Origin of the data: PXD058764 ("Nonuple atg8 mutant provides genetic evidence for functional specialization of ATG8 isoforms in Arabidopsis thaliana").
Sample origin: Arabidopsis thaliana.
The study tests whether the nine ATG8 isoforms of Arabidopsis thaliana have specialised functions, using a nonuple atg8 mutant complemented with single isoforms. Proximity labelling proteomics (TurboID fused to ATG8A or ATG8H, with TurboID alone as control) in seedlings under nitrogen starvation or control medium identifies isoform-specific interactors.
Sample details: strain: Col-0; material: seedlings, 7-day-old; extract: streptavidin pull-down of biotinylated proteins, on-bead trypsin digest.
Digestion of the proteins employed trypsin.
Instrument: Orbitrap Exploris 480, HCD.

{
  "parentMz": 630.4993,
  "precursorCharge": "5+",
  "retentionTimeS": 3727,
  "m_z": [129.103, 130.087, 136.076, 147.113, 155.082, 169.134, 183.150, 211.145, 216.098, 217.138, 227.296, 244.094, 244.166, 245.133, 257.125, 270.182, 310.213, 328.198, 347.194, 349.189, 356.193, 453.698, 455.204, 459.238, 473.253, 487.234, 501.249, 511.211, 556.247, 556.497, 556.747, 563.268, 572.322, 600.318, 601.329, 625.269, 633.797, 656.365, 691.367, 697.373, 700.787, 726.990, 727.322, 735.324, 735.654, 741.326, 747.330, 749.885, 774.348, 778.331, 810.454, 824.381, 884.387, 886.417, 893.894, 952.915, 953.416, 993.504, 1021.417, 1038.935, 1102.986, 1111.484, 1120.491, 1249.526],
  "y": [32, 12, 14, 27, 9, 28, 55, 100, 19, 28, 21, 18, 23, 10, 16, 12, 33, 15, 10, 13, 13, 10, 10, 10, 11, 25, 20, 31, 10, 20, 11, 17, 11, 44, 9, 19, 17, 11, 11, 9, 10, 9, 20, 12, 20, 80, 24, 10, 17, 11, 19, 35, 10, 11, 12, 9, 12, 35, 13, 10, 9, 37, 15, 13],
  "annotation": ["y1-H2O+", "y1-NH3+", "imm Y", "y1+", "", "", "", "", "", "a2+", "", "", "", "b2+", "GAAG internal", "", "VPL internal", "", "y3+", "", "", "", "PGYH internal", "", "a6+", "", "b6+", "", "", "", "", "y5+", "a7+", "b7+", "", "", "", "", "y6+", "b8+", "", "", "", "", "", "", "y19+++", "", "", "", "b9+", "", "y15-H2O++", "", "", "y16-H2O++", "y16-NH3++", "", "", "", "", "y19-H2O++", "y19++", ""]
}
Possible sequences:
#1 IMGAAGVPLVPGYHGHEQDIDHM(diox)KSEAEK	30%
Neutral mass: 3147.460 Da